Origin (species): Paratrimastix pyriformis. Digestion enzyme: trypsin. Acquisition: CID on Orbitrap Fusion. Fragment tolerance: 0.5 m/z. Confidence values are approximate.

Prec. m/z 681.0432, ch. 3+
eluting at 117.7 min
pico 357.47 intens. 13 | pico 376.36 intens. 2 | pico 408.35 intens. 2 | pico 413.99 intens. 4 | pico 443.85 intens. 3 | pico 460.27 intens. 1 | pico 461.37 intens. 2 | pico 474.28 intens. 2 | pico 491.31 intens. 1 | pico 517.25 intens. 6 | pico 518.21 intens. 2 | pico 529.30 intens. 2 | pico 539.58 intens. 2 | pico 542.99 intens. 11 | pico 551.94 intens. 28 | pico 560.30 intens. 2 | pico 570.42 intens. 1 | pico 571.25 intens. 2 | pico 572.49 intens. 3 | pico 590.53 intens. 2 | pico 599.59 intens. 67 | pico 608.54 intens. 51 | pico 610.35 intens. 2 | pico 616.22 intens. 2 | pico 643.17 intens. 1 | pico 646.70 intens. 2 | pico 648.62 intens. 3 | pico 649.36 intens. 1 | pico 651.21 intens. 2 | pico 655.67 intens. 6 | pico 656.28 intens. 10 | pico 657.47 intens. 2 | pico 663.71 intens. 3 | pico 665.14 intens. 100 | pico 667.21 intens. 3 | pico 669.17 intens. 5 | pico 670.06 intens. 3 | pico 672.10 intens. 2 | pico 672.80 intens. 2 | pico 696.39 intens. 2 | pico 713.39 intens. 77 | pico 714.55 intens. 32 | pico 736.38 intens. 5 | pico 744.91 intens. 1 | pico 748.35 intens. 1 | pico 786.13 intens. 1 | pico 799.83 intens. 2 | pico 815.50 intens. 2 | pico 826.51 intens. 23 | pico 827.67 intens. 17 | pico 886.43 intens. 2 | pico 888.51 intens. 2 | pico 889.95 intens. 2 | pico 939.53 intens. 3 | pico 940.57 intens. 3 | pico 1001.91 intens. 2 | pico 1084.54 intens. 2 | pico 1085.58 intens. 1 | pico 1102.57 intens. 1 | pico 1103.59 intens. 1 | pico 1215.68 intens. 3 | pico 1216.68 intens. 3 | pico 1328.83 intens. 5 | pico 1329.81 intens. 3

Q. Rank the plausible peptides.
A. [TMT6plex]-AEVDGGGADTLIPVGTIAR
P(correct): 99%

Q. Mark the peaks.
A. {"517.25": "y5", "713.39": "y7", "357.47": "y7++", "826.51": "y8", "413.99": "y8++", "939.53": "y9", "551.94": "b10++", "1215.68": "b11", "608.54": "b11++", "1328.83": "b12", "665.14": "b12++", "696.39": "y7-NH3", "542.99": "b10-H2O++", "599.59": "b11-H2O++", "656.28": "b12-H2O++ or b12-NH3++", "518.21": "y5 isotope", "714.55": "y7 isotope", "1216.68": "b11 isotope", "1329.81": "b12 isotope"}

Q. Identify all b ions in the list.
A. b10, b11 and b12.

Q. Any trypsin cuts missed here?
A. None present.

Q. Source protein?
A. Hydrogenase maturase HydE (PAPYR_4383, M4QSW6), residues 398 to 416.